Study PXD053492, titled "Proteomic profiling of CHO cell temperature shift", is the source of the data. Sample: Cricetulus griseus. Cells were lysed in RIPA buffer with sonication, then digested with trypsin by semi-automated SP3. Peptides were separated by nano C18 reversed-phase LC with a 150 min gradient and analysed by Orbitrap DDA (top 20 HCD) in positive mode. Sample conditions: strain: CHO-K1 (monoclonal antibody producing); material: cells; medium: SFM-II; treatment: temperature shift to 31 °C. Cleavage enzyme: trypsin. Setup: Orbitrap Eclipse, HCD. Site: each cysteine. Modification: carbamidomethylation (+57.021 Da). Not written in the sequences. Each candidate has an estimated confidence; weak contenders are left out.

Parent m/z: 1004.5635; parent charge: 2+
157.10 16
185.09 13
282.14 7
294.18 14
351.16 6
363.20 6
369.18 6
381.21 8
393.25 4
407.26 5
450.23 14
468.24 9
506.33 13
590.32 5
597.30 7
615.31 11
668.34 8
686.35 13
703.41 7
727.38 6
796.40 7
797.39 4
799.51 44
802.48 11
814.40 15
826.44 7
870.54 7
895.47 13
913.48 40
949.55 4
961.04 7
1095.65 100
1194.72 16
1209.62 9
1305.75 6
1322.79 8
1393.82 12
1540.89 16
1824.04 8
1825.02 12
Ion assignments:
157.10: a2
185.09: b2
282.14: b3
294.18: y2
351.16: b4-H2O
369.18: b4
381.21: PPSV internal
393.25: y3
407.26: PPVL internal
450.23: b5-H2O
468.24: b5
506.33: y4
590.32: PQAPPV internal
597.30: b6-H2O
615.31: b6
668.34: b7-H2O
686.35: b7
796.40: b8-H2O
797.39: b8-NH3
799.51: y7
814.40: b8
870.54: y8
895.47: b9-H2O
913.48: b9
961.04: y18^2
1095.65: y10
1194.72: y11
1209.62: b12
1305.75: y12-NH3
1322.79: y12
1393.82: y13
1540.89: y14
1824.04: y17
Peptide: SPPSVFAQVPQAPPVLVFK
Estimated probability: 99%
Source protein: Aspartate aminotransferase (Got1, G3GZZ0) | Taxon: Cricetulus griseus